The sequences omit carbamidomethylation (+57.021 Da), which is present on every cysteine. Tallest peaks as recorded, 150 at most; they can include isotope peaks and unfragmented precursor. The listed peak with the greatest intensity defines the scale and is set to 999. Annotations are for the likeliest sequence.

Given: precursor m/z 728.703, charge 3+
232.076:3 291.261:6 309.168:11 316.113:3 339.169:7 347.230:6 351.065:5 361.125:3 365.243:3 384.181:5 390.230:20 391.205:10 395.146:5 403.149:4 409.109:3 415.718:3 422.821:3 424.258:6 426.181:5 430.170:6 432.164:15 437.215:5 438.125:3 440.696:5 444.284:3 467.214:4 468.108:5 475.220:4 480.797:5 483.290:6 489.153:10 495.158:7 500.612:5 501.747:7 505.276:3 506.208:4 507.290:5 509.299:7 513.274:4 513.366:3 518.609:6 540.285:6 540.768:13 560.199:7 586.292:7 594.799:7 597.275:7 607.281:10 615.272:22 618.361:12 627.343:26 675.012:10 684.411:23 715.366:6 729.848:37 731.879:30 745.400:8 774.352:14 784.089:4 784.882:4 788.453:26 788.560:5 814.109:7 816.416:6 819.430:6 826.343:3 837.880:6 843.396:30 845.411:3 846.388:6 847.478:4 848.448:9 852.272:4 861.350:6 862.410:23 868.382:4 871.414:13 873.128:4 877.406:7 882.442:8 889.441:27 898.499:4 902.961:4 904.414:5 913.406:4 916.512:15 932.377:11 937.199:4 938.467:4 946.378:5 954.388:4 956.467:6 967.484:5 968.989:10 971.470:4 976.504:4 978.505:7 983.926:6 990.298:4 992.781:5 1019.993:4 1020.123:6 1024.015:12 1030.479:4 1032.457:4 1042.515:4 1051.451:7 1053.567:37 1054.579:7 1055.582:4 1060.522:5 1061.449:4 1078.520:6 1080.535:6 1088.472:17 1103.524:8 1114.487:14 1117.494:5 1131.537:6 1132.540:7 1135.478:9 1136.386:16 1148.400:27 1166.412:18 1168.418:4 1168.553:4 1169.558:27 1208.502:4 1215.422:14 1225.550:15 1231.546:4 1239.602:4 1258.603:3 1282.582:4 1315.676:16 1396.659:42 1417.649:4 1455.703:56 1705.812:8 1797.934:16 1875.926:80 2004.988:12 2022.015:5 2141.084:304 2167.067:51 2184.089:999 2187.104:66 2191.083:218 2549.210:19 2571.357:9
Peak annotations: 347.230 -> y3, 444.284 -> y4, 788.453 -> y8, 916.512 -> y9, 1053.567 -> y10, 627.343 -> y12++, 1875.926 -> y17, 938.467 -> y17++, 1024.015 -> y18++, 309.168 -> b2, 1030.479 -> b8, 1131.537 -> b9, 1396.659 -> b11, 968.989 -> b17++, 898.499 -> y9-H2O, 390.230 -> b3-H2O, 391.205 -> b3-NH3, 913.406 -> b7-H2O, 1114.487 -> b9-NH3, 862.410 -> b15-NH3++, 2184.089 -> p, 1054.579 -> y10 M+1, 1055.582 -> y10 M+2, 1132.540 -> b9 M+1
Peptide: HK[Carbamyl]VYACEVTHQGLSSPVTK
Probability: 25%
Lower-ranked matches: [Carbamyl]-HKVYACEVTHQGLSSPVTK (confidence 15%)
Positional isomers that this scan does not fully resolve.
Measured neutral mass: 2183.087 Da

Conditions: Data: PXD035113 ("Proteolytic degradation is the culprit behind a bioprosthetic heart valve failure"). organism=Homo sapiens. Leaflet tissue homogenised in T-PER with protease inhibitors, acetone precipitation, urea, DTT/iodoacetamide, trypsin digestion, C18 ZipTip desalting; nanoUHPLC C18 (Bruker Fifteen column), timsTOF Pro DDA-PASEF, positive mode. enzyme=trypsin.